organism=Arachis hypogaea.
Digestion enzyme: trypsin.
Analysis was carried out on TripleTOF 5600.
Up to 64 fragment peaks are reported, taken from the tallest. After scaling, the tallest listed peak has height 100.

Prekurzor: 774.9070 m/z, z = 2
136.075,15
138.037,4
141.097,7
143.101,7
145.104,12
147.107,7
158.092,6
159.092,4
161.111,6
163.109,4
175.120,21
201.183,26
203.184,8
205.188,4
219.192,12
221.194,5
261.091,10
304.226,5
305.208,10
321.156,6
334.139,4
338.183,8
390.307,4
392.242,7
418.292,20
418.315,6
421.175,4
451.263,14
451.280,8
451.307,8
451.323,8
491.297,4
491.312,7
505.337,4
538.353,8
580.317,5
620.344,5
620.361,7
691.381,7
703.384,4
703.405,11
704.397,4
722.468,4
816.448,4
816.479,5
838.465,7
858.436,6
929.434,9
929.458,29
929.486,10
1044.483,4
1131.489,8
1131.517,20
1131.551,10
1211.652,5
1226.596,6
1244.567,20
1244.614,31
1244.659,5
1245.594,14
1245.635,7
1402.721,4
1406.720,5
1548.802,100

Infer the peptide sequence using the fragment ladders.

Charge 2+ and m/z 774.9070 put the neutral mass of the precursor at 1547.799 Da.

y ladder from the C-terminus, baseline water + proton = 19.018:
y1 175.120: +156.102 = R
y2 338.183: +163.063 = Y
y3 451.263: +113.080 = L/I
y4 580.317: +129.054 = E
y? 929.458: +349.141 = a gap that fits W + Y (order open)
y? 1044.483: +115.025 = D
y? 1131.517: +87.034 = S
MH+ exceeds the last y ion by 417.29, corresponding to L/I with the terminal +304.21

b ions, from the N-terminus, starting at a proton (1.007):
b1 418.292: +417.285 = L/I with the terminal +304.21
b2 505.337: +87.045 = S
b3 620.361: +115.024 = D
b4 691.381: +71.020 = A
b5 838.465: +147.084 = F
b? 1211.652: +373.187 = a gap that this step does not resolve
Remaining mass between the last b ion and MH+ - H2O: 319.14 = a gap that this step does not resolve

Between the cleavages of b 838.465 and y 580.317, by the precursor mass: 131.03 = M

The sequence assigned to this spectrum is [iTRAQ8plex]-LSDAFMELYR, and its computed mass is 1547.796 Da. The masses do not tell L from I, so that choice is not read from the ladders.

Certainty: 0.99
Peak assignments:
  1548.802 p
  929.458 y7
  175.120 y1
  1131.517 y9
  418.292 b1
  136.075 Imm-Y
  451.263 y3
  338.183 y2
  838.465 b5
  691.381 b4
  620.361 b3
  321.156 y2-NH3
  158.092 y1-NH3
  580.317 y4
  1211.652 b8
  390.307 a1
  334.139 int DAF
  421.175 int SDAF
  1044.483 y8
  505.337 b2